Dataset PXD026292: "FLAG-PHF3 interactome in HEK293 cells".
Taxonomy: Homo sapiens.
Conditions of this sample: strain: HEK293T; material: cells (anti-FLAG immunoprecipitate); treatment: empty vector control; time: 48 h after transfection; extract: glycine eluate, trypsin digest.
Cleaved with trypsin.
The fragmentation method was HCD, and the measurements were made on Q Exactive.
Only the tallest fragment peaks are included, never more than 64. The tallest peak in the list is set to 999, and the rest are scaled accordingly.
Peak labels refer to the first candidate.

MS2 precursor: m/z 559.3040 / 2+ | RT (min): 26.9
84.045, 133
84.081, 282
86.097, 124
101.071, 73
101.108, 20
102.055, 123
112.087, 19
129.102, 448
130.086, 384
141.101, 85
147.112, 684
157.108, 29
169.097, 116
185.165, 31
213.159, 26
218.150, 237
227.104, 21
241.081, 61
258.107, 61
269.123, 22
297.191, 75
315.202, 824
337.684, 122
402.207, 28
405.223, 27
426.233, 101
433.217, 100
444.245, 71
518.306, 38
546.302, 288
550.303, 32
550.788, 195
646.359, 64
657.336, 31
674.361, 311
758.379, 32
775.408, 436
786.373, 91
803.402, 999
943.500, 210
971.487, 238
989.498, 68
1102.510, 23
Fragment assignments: immonium E-H2O = 84.045 | immonium K-NH3 = 84.081 | immonium L/I = 86.097 | immonium Q = 101.071 | immonium K = 101.108 | immonium E = 102.055 | immonium R-NH3 = 112.087 | y1-H2O = 129.102 | y1-NH3 = 130.086 | int. PA-CO = 141.101 | y1 = 147.112 | int. PA = 169.097 | y2 = 218.150 | int. EP = 227.104 | int. QE = 258.107 | b2-NH3 = 269.123 | y3-H2O = 297.191 | y3 = 315.202 | b5^2 = 337.684 | b6^2 = 402.207 | a3 = 405.223 | y4-H2O = 426.233 | b3 = 433.217 | y4 = 444.245 | a4 = 518.306 | b4 = 546.302 | parent-H2O^2 = 550.303 | parent-NH3^2 = 550.788 | b5-NH3 = 657.336 | b5 = 674.361 | a6 = 775.408 | b6-NH3 = 786.373 | b6 = 803.402 | a8 = 943.500 | b8 = 971.487
Call: REFIQEPAK
Reliability: 0.99
Alternatives: n/a
PTMs: none
Elemental formula: C50H80N14O15
Precursor error: +0.6 ppm
Intensity explained: 95%
Bond coverage: 6 of 8
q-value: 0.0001
Protein match: Protein arginine N-methyltransferase 5 (PRMT5, O14744)
Neutral mass: 1116.593 Da